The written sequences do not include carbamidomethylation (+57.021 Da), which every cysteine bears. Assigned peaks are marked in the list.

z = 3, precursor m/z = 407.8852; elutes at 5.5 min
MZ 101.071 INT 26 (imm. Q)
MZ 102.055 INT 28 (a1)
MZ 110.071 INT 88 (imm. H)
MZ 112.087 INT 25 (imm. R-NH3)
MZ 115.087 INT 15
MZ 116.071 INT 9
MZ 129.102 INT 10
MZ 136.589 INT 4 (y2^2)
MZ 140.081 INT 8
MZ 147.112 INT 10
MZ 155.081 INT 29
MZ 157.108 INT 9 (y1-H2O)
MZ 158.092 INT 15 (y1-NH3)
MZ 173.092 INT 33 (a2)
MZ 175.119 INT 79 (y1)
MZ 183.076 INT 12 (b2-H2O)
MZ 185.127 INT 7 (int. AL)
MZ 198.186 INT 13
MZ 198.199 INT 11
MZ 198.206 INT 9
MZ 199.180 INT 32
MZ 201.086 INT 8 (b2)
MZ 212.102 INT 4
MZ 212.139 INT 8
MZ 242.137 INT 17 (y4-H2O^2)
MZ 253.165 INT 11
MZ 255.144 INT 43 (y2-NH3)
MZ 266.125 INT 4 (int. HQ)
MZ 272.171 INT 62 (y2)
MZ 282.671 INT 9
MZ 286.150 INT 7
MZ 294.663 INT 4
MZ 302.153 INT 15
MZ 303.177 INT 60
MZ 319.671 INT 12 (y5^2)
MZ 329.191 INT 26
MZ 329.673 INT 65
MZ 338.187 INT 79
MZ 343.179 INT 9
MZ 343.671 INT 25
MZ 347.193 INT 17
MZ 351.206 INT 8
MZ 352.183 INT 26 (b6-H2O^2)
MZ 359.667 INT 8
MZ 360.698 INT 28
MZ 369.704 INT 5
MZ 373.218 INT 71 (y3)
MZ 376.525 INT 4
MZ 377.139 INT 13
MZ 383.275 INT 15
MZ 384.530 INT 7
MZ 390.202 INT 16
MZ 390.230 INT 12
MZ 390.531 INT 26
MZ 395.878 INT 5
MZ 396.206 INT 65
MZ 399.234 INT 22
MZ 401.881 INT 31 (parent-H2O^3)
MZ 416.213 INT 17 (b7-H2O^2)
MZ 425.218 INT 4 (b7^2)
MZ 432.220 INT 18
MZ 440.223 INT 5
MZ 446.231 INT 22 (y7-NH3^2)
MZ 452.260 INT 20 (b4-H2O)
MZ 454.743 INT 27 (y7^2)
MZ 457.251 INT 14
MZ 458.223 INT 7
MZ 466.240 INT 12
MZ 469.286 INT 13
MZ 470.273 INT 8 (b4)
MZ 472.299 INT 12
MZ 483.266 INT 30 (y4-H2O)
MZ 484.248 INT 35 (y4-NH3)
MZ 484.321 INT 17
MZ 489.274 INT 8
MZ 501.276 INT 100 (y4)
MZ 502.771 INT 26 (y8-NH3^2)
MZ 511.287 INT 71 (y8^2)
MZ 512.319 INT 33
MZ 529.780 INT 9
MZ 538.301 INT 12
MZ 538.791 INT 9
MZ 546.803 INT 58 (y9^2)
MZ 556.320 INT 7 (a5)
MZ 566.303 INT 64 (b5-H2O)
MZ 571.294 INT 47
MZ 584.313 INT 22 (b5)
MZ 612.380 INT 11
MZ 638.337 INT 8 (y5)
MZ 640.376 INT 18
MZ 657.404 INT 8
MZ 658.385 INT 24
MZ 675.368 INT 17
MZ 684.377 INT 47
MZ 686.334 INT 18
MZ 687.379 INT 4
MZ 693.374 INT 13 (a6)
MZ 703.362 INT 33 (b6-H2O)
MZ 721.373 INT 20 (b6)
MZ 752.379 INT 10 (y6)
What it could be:
#1 EALRNHQTPR, 99%
Formula: C50H84N20O16
Mass error: -3.0 ppm
Explained intensity: 53%
From protein: Nondiscriminating glutamyl-tRNA synthetase EARS2, mitochondrial (EARS2, Q5JPH6)
Protein positions: 153-162
Protein's organism: Homo sapiens
Order not shown by the fragments: none

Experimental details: This sample is of Homo sapiens origin. Sample details: strain: HEK293; material: cells; extract: total proteome; method: SILAC labelling; fraction: 03. The peptides result from digestion with trypsin. Fragmented using HCD.